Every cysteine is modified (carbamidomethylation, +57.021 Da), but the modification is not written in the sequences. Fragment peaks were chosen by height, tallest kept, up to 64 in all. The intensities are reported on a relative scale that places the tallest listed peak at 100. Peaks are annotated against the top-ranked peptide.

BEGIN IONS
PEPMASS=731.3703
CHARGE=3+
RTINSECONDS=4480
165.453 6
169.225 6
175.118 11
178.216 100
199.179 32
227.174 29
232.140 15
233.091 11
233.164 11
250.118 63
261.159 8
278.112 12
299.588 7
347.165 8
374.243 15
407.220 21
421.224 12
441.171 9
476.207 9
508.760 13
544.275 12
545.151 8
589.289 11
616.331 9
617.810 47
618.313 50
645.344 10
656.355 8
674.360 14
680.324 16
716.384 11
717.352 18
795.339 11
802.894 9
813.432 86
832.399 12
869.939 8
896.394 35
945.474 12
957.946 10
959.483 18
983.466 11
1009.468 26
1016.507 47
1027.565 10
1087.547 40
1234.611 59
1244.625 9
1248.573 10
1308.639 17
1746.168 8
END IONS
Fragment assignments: 175.118 y1 +R | 645.344 y5 | 716.384 y6 +A | 813.432 y7 +P | 407.220 y7 2+ | 1027.565 y9 +TL | 261.159 b2 +IF | 802.894 b14 2+ | 1248.573 b10-H2O | 233.164 a2
Proposed peptides: {"IFMEK(gg)GDMVTLPAGIYHR": "90%"}
Chemical formula: C98H154N26O27S2
Monoisotopic mass: 2191.0918 Da
Error: -1.3 ppm
Intensity explained: 18%
Bond coverage: 7 of 17
Species: Homo sapiens
Residues the ladder does not order: I1-F2, M3-V9, T10-L11, I15-H17

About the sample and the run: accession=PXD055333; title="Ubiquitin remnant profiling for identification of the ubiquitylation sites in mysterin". Biological source: Homo sapiens. Sample conditions: strain: HEK293T; material: cells; extract: K-ε-GG ubiquitin remnant peptide enrichment. enzyme=trypsin. Fragmentation by HCD; spectra measured on Orbitrap Fusion Lumos.